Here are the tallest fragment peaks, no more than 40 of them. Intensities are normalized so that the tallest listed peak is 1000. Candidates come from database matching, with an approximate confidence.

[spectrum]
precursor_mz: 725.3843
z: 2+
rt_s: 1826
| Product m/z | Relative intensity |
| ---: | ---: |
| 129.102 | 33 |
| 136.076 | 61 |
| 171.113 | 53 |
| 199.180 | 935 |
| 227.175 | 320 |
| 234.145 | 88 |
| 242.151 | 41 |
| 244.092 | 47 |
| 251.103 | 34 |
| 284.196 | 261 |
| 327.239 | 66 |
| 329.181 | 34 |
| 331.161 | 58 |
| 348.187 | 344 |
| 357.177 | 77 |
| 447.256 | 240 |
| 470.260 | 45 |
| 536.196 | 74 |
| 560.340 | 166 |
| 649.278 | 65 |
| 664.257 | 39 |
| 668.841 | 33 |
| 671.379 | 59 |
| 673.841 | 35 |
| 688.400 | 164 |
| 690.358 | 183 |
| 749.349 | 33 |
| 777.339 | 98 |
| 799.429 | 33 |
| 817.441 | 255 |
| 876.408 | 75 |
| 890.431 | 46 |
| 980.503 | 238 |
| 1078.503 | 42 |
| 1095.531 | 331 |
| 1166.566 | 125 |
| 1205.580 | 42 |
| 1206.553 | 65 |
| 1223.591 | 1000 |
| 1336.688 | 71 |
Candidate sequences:
1. LLGADYEQLVNSK	near certain
Modified residues: none
Formula: C64H104N16O22
Mass error: +2.0 ppm
Backbone bonds with an ion: 11 of 12
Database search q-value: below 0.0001
From protein: Beta-hexosaminidase Amuc_2136 (Amuc_2136, B2UPR7)
Precursor neutral mass: 1448.754 Da
Order not fixed by the main ion series: S12-K13
Assigned peaks: y1-H2O 129.102, immonium Y 136.076, internal-LG 171.113, a2 199.180, b2 227.175, y2 234.145, internal-QL 242.151, internal-GAD 244.092, b3 284.196, y3-NH3 331.161, y3 348.187, internal-LGAD 357.177, y4 447.256, b5 470.260, internal-DYEQ 536.196, y5 560.340, y12++ 668.841, y6 688.400, y7-H2O 799.429, y7 817.441, b8 890.431, y8 980.503, y9-NH3 1078.503, y9 1095.531, y10 1166.566, y11-H2O 1205.580, y11-NH3 1206.553, y11 1223.591

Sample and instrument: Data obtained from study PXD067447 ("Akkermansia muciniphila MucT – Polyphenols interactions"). In terms of species, the sample is from Akkermansia muciniphila ATCC BAA-835. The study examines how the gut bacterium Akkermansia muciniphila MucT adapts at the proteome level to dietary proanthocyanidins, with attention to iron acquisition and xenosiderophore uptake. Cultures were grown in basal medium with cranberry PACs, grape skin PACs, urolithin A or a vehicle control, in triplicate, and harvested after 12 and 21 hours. The sample: strain: MucT (ATCC BAA-835); material: cells; medium: basal medium; treatment: vehicle control; time: 21 h. The proteins had been digested by trypsin. How were the spectra acquired? On Orbitrap Exploris 480, using HCD.